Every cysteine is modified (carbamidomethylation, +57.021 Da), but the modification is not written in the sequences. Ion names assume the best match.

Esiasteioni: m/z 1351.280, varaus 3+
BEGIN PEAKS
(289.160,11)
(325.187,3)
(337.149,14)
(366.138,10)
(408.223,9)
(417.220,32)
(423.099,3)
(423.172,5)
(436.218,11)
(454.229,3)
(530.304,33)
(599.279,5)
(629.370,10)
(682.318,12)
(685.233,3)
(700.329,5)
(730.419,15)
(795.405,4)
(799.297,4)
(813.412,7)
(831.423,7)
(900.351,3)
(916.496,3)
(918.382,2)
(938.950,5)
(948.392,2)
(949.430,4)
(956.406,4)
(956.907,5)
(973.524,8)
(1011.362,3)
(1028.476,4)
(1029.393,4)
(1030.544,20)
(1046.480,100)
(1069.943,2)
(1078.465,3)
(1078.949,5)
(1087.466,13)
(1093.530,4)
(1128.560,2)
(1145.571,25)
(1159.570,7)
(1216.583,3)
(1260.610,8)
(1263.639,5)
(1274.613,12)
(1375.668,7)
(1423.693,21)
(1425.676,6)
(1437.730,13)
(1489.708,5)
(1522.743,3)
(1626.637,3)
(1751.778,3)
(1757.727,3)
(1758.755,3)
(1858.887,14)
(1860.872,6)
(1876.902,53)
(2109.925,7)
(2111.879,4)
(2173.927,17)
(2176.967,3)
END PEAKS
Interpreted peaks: 289.16 is y2 | 417.22 is y3 | 530.30 is y4 | 629.37 is y5 | 730.42 is y6 | 916.50 is y7 | 973.52 is y8 | 1030.54 is y9 | 1145.57 is y10 | 1274.61 is y11 | 1375.67 is y12 | 1489.71 is y13 | 948.39 is y16++ | 1216.58 is b20++ | 1128.56 is y10-NH3 | 1876.90 is b16-H2O | 938.95 is b16-H2O++ | 423.17 is internal-VYC | 454.23 is internal-IQPD
Suggested sequence: SEMYLIQPDSSVKPYRVYCDMNTEN(deam)GGWTVIQNR, 90%
PTMs: deamidation on N25
Formula: C175H267N47O58S3
Monoisotopic mass: 4050.8550 Da
Explained intensity: 40%
Backbone bonds with an ion: 14 of 33
Taxon: Homo sapiens
Precursor neutral mass: 4050.818 Da
Residues whose order the peaks leave open: S1-Y18, C19-D20, N33-R34

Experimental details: organism=Homo sapiens. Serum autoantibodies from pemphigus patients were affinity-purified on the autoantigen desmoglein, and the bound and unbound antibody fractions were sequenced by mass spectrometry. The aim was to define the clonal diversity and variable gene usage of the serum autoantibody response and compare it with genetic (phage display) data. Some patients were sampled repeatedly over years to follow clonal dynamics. Sample details: material: serum antibodies; extract: desmoglein affinity-purified (bound) fraction; method: LC-MS/MS, Q Exactive Plus. How were the ions fragmented? By HCD.